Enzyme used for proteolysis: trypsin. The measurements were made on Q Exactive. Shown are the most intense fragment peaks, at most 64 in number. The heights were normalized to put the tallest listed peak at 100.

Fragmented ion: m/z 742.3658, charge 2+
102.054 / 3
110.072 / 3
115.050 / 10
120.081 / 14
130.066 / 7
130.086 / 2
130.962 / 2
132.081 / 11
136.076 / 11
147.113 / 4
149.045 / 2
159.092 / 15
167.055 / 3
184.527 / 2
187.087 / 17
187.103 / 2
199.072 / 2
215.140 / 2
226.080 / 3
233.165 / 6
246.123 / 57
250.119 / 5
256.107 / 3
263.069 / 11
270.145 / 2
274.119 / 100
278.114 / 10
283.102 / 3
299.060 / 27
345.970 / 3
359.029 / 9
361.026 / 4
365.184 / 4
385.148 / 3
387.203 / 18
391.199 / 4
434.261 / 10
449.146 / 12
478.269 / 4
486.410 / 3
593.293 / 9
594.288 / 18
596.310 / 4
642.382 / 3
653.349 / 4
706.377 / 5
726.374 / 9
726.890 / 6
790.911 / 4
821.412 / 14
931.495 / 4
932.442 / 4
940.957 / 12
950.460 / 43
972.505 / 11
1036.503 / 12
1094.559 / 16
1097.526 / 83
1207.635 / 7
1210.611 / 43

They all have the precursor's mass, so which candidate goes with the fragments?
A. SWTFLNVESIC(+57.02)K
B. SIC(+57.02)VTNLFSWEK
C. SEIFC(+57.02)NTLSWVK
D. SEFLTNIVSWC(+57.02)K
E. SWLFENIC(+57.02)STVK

Answer: E

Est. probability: 0.99
Fragment assignments: 102.054 (immonium E), 120.081 (immonium F), 130.086 (y1-NH3), 147.113 (y1), 159.092 (immonium W), 246.123 (a2), 256.107 (b2-H2O), 274.119 (b2), 387.203 (b3), 434.261 (y4), 594.288 (y5), 821.412 (y7), 932.442 (y8-H2O), 950.460 (y8), 1097.526 (y9), 1210.611 (y10)